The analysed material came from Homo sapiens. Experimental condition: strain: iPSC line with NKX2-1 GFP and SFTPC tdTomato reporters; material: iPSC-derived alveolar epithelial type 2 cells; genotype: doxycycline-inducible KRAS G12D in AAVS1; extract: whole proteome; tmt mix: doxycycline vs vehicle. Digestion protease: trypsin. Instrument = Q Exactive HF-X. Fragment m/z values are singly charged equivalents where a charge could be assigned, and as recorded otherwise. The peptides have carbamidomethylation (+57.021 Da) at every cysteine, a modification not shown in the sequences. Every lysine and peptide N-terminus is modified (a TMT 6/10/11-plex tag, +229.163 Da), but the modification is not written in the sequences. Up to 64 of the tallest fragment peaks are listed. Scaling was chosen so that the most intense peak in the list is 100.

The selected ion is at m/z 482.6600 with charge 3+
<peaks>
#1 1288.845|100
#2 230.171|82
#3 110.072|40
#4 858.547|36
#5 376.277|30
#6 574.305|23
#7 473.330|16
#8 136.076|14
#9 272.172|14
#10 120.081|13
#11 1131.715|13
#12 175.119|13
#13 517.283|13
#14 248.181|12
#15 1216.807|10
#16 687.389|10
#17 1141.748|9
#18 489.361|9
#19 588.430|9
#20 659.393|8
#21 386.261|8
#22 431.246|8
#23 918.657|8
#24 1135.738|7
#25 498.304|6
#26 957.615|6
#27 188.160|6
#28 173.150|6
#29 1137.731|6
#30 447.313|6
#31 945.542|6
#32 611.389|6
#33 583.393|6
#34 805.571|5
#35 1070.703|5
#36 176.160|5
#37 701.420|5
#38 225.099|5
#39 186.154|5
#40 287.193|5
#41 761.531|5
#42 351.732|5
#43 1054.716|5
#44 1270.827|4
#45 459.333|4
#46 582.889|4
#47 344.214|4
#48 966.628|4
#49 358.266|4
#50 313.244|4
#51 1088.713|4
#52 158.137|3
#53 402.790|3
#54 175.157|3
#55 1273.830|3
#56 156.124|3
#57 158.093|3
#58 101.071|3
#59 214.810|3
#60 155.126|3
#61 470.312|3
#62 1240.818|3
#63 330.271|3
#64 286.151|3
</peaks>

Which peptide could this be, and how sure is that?
#1 GVKDVLK: firm, 98%

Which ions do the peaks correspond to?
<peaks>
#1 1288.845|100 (unknown)
#2 230.171|82 (intact tag)
#3 110.072|40 (unknown)
#4 858.547|36 (b4)
#5 376.277|30 (y1)
#6 574.305|23 (unknown)
#7 473.330|16 (unknown)
#8 136.076|14 (unknown)
#9 272.172|14 (unknown)
#10 120.081|13 (unknown)
#11 1131.715|13 (unknown)
#12 175.119|13 (unknown)
#13 517.283|13 (unknown)
#14 248.181|12 (unknown)
#15 1216.807|10 (unknown)
#16 687.389|10 (unknown)
#17 1141.748|9 (unknown)
#18 489.361|9 (y2)
#19 588.430|9 (y3)
#20 659.393|8 (unknown)
#21 386.261|8 (b2)
#22 431.246|8 (unknown)
#23 918.657|8 (unknown)
#24 1135.738|7 (unknown)
#25 498.304|6 (unknown)
#26 957.615|6 (b5)
#27 188.160|6 (unknown)
#28 173.150|6 (unknown)
#29 1137.731|6 (unknown)
#30 447.313|6 (unknown)
#31 945.542|6 (unknown)
#32 611.389|6 (unknown)
#33 583.393|6 (unknown)
#34 805.571|5 (unknown)
#35 1070.703|5 (b6)
#36 176.160|5 (unknown)
#37 701.420|5 (unknown)
#38 225.099|5 (unknown)
#39 186.154|5 (unknown)
#40 287.193|5 (b1)
#41 761.531|5 (unknown)
#42 351.732|5 (unknown)
#43 1054.716|5 (unknown)
#44 1270.827|4 (unknown)
#45 459.333|4 (unknown)
#46 582.889|4 (unknown)
#47 344.214|4 (unknown)
#48 966.628|4 (unknown)
#49 358.266|4 (a2)
#50 313.244|4 (unknown)
#51 1088.713|4 (unknown)
#52 158.137|3 (unknown)
#53 402.790|3 (unknown)
#54 175.157|3 (unknown)
#55 1273.830|3 (unknown)
#56 156.124|3 (unknown)
#57 158.093|3 (unknown)
#58 101.071|3 (unknown)
#59 214.810|3 (unknown)
#60 155.126|3 (unknown)
#61 470.312|3 (unknown)
#62 1240.818|3 (unknown)
#63 330.271|3 (unknown)
#64 286.151|3 (unknown)
</peaks>